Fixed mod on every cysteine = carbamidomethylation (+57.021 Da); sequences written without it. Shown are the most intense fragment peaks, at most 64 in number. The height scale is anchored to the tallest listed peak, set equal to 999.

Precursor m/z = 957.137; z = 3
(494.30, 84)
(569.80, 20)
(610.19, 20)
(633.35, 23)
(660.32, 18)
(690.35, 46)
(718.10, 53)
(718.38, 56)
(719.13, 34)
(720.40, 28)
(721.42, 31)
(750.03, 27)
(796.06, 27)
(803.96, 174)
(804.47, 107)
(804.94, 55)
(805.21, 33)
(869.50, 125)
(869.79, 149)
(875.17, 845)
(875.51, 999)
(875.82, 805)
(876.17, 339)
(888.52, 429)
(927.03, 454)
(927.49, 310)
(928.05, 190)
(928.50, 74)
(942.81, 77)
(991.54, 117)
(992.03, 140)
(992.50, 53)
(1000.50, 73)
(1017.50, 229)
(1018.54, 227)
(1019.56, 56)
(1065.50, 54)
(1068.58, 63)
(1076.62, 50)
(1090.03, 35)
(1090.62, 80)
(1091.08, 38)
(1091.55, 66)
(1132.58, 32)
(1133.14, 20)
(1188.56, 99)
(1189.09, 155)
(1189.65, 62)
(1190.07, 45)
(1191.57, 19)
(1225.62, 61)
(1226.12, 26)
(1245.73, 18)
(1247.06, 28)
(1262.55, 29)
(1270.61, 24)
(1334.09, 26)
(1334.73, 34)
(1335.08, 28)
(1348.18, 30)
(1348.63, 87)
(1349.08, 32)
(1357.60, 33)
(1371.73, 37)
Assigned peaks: 494.30 (y4+); 720.40 (y6+); 888.52 (y8+); 1017.50 (y9+); 1132.58 (y10+); 1245.73 (y11+); 1076.62 (y19++); 875.17 (y23+++); 1270.61 (b11+); 1371.73 (b12+); 927.03 (b16++); 991.54 (b17++); 1188.56 (b21++); 1348.63 (b24++); 1000.50 (y9-NH3+); 803.96 (b14-H2O++)
Candidate sequences:
1. MDNPMEVSPIRTPRIDEPAPEFTAR - 0.90
Modifications: none; Molecular formula: C123H197N35O40S2; Intensity explained: 35%; Protein match: Peroxiredoxin (BAE27_01035, A0A1E7YS13); Residues: 1-25; Organism: Acidithiobacillus caldus; Measured neutral mass: 2868.389 Da; Residues the ladder does not order: M1-D2, N3-E6, V7-R11, P13-R14, P18-A19, P20-E21, F22-A24

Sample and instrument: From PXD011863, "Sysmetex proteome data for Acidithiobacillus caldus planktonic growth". The sample comes from Acidithiobacillus caldus. The sample: material: planktonic cells. Digestion of the proteins employed trypsin. The experiment used LTQ Orbitrap Elite as its mass spectrometer. Fragment masses are of low resolution, good to about 0.5 m/z.